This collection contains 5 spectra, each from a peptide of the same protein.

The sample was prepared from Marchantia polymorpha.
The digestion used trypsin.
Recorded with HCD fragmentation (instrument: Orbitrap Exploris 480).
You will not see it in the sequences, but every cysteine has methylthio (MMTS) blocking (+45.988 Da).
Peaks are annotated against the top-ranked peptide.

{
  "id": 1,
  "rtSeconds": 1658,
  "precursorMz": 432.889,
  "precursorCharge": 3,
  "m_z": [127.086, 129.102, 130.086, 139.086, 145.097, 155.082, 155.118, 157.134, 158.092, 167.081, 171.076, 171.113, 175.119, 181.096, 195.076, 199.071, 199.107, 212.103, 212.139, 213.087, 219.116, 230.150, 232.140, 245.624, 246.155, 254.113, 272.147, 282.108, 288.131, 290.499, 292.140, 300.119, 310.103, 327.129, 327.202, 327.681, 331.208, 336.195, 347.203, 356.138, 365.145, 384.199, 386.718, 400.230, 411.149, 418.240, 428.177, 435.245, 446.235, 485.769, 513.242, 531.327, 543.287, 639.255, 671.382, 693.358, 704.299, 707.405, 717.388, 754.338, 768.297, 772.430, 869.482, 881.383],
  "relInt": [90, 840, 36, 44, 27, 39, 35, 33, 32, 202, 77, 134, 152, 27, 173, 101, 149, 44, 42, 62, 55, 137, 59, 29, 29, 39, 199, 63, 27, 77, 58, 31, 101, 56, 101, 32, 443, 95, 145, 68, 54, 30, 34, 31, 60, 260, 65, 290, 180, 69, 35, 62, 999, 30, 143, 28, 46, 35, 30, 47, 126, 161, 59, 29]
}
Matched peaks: {"y1 +R": 175.119, "y2 +G": 232.140, "y3 +V": 331.208, "y4 +D": 446.235, "y5 +P": 543.287, "y5²⁺": 272.147, "y6 +K": 671.382, "y6²⁺": 336.195, "y7 +T": 772.430, "y7²⁺": 386.718, "y8 +P": 869.482, "y8²⁺": 435.245, "y9²⁺ +T": 485.769, "b1 +[+26.0157]-Q": 155.082, "b2 +G": 212.103, "b3 +D": 327.129, "b4 +T": 428.177, "y1-NH3": 158.092, "y6-NH3²⁺": 327.681, "b2-NH3": 195.076, "b3-NH3": 310.103, "b4-NH3": 411.149, "a1": 127.086, "internal-TP-CO": 171.113, "internal-TP-H2O": 181.096, "internal-TP": 199.107, "internal-TK-H2O": 212.139, "internal-PD": 213.087, "internal-TK": 230.150, "internal-PTK": 327.202}
Possible identities:
#1 [+26.0157]-QGDTPTKPDVGR | good

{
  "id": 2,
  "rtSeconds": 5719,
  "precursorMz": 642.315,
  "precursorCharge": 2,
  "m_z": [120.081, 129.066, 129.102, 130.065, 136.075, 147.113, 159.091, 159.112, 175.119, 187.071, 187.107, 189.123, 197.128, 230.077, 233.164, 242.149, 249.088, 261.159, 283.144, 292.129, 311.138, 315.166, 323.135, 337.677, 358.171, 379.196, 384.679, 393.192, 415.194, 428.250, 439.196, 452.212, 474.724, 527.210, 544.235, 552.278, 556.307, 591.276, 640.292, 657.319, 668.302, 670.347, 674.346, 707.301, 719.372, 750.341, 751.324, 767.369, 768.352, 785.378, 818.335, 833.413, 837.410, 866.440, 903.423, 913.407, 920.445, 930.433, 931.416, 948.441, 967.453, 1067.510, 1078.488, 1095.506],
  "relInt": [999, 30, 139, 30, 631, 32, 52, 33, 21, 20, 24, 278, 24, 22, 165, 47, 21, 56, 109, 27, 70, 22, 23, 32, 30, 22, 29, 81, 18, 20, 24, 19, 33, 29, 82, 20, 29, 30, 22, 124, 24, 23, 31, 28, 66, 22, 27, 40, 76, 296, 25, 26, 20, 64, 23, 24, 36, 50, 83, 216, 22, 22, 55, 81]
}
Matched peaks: {"y2 +IG": 189.123, "b2 +DN": 230.077, "b3 +K": 358.171, "b4 +G": 415.194, "b5 +E": 544.235, "b6 +L": 657.319, "b7 +Q": 785.378, "b7²⁺": 393.192, "b8 +Y": 948.441, "b8²⁺": 474.724, "b9 +F": 1095.506, "b5-NH3": 527.210, "b6-NH3": 640.292, "b7-H2O": 767.369, "b7-NH3": 768.352, "b7-NH3²⁺": 384.679, "b8-H2O": 930.433, "b8-NH3": 931.416, "b9-NH3": 1078.488, "a8": 920.445, "a9": 1067.510, "internal-GE": 187.071, "internal-FI-CO": 233.164, "internal-LQ": 242.149, "internal-FI": 261.159, "internal-YF-CO": 283.144, "internal-QY": 292.129, "internal-YF": 311.138, "internal-KGE": 315.166, "internal-KGEL": 428.250, "internal-QYF": 439.196, "internal-LQYF": 552.278, "immonium F": 120.081, "immonium Y": 136.075}
Possible identities:
#1 DNKGELQYFIG | firm

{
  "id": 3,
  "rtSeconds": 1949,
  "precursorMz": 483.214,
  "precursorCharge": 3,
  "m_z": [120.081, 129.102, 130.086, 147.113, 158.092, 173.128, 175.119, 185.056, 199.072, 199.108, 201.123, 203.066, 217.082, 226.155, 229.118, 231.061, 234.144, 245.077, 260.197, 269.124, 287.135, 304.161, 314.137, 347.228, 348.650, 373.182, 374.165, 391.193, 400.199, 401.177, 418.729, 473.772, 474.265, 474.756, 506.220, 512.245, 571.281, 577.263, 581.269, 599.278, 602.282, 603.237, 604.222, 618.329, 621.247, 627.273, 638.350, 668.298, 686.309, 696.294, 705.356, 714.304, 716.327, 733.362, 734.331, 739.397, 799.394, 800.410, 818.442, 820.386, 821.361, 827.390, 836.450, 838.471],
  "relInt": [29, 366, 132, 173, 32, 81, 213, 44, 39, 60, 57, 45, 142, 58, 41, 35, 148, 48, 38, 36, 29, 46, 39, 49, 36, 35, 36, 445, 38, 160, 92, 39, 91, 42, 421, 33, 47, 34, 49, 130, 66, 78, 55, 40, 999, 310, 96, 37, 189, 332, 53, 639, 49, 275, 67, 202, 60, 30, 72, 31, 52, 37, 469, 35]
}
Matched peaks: {"y1 +R": 175.119, "y2 +E": 304.161, "y3 +S": 391.193, "y4 +D": 506.220, "y5 +D": 621.247, "y6 +I": 734.331, "y7 +S": 821.361, "y10²⁺ +RPE": 602.282, "b2 +DE": 245.077, "b3 +R": 401.177, "b5 +PE": 627.273, "b5²⁺": 314.137, "b6 +S": 714.304, "b7 +I": 827.390, "y1-NH3": 158.092, "y2-NH3": 287.135, "y3-NH3": 374.165, "y5-H2O": 603.237, "y5-NH3": 604.222, "y6-H2O": 716.327, "b6-H2O": 696.294, "b6-H2O²⁺": 348.650, "a2": 217.082, "a3": 373.182, "a5": 599.278, "a6": 686.309, "a7": 799.394, "internal-SI-CO": 173.128, "internal-DS-H2O": 185.056, "internal-SI": 201.123, "internal-DS": 203.066, "internal-ID": 229.118, "internal-DD": 231.061, "internal-ERPE": 512.245}
Possible identities:
#1 DERPESIDDSER | firm

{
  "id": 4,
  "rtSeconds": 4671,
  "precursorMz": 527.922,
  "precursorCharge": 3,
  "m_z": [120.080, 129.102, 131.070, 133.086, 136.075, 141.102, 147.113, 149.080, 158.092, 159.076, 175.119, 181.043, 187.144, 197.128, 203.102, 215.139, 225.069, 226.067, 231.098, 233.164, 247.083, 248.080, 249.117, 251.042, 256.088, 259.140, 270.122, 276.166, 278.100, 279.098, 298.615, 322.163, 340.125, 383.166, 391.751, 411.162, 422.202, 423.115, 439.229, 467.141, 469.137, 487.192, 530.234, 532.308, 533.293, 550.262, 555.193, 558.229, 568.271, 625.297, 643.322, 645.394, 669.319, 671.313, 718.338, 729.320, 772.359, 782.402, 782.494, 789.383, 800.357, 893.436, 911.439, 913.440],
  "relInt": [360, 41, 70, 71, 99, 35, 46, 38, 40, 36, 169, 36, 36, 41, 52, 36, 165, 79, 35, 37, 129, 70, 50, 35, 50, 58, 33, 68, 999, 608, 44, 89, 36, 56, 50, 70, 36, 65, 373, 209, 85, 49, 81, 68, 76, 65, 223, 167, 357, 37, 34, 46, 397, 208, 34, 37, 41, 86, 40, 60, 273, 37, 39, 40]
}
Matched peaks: {"y1 +R": 175.119, "y2 +T": 276.166, "y3 +Y": 439.229, "y4 +E": 568.271, "y5 +T": 669.319, "y6 +L": 782.402, "y7 +E": 911.439, "b2 +AS": 159.076, "b4 +DH": 411.162, "b5 +F": 558.229, "b6 +L": 671.313, "b7 +E": 800.357, "b8 +L": 913.440, "y1-NH3": 158.092, "y2-NH3": 259.140, "y3-NH3": 422.202, "y4-H2O": 550.262, "y7-H2O": 893.436, "a4": 383.166, "a5": 530.234, "a6": 643.322, "a7": 772.359, "internal-LT-CO": 187.144, "internal-LT-H2O": 197.128, "internal-TE-CO": 203.102, "internal-LT": 215.139, "internal-TE": 231.098, "internal-SDH": 340.125, "internal-SDHF": 487.192, "immonium F": 120.080, "immonium Y": 136.075}
Possible identities:
#1 ASDHFLELTEYTR | firm

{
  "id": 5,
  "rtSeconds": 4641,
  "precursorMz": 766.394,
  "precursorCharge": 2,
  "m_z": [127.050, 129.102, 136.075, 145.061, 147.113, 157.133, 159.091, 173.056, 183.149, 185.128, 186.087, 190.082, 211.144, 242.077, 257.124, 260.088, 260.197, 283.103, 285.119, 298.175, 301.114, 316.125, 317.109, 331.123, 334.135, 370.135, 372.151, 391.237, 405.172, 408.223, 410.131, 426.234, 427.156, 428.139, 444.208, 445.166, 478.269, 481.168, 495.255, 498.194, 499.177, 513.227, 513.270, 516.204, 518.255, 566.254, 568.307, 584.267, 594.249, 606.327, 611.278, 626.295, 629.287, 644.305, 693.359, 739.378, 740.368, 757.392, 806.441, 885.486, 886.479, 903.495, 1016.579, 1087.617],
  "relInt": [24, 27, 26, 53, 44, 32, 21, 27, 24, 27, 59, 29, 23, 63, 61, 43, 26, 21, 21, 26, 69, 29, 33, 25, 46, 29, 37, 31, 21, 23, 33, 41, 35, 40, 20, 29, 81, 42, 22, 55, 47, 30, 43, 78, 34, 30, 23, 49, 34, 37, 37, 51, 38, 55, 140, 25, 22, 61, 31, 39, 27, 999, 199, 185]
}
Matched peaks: {"y1 +K": 147.113, "y2 +L": 260.197, "y3 +M": 391.237, "y4 +S": 478.269, "y5 +Q": 606.327, "y6 +S": 693.359, "y7 +L": 806.441, "y8 +P": 903.495, "y9 +L": 1016.579, "y10 +A": 1087.617, "b2 +GS": 145.061, "b3 +D": 260.088, "b4 +G": 317.109, "b5 +Q": 445.166, "b6 +A": 516.204, "b7 +L": 629.287, "y1-H2O": 129.102, "y8-H2O": 885.486, "b2-H2O": 127.050, "b3-H2O": 242.077, "b5-H2O": 427.156, "b5-NH3": 428.139, "b6-H2O": 498.194, "b6-NH3": 499.177, "b7-H2O": 611.278, "p-H2O²⁺": 757.392, "internal-AL-CO": 157.133, "internal-DG": 173.056, "internal-LP-CO": 183.149, "internal-AL": 185.128, "internal-GQ": 186.087, "internal-LP": 211.144, "internal-GQA": 257.124, "internal-PLS": 298.175, "internal-DGQ": 301.114, "internal-DGQA": 372.151, "internal-PLSQ": 426.234, "internal-PLSQS": 513.270, "internal-PLSQSM": 644.305}
Possible identities:
#1 GSDGQALPLSQSMLK | firm

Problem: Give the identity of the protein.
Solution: non-specific serine/threonine protein kinase (AXG93_2587s1380, A0A176WSA1).

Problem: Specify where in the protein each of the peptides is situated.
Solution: QGDTPTKPDVGR (18-29), GSDGQALPLSQSMLK (85-99), DERPESIDDSER (561-572), ASDHFLELTEYTR (608-620), DNKGELQYFIG (679-689).

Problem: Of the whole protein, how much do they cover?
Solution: The sequence coverage is 63 of 1115 residues, equal to 6%.